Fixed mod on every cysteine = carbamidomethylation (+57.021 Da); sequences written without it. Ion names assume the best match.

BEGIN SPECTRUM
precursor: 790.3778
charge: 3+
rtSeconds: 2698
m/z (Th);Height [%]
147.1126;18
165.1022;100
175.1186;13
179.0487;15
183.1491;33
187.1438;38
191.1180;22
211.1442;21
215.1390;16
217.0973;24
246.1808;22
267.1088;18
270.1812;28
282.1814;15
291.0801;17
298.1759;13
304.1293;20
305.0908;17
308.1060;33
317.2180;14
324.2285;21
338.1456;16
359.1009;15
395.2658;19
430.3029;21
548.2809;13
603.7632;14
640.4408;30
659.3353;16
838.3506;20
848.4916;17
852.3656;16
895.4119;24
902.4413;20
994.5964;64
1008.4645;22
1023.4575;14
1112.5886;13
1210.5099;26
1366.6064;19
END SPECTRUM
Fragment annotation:
m/z 147.1126: y1 +K
m/z 246.1808: y2 +V
m/z 317.2180: y3 +A
m/z 430.3029: y4 +L
m/z 640.4408: y6 +PI
m/z 994.5964: y10
m/z 308.1060: b2 +FC
m/z 282.1814: PIA internal
m/z 298.1759: SPI internal
m/z 305.0908: CGS internal
m/z 324.2285: PIL internal
m/z 338.1456: AHE internal
m/z 395.2658: APIL internal
m/z 548.2809: PIAHE internal
Best match: FCSECGSPIAHEPEGAPILAVK (confidence 0.90)
Theoretical neutral mass: 2368.1192 Da | Error: -3.2 ppm | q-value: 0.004 | From protein: Glutathione-dependent formaldehyde-activating enzyme (MMYC01_208086, A0A175VZ96) | Residues: 74-95 | Species: Madurella mycetomatis | Observed mass: 2368.112 Da | Specificity: one end was not made by the enzyme | Residues the ladder does not order: F1-C2, S3-E12, P13-A16, P17-I18

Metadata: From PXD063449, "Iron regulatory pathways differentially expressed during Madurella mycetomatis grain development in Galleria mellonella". Organism of origin: Madurella mycetomatis. Conditions of this sample: strain: MM55; material: mycelia; treatment: iron limitation; time: 7 days; medium: iron-deplete yeast nitrogen base with glucose and glutamine, pH 6.5; extract: SDS lysate, FASP tryptic digest. enzyme=trypsin. Mass spectrometer: Q Exactive. Fragmentation method: HCD.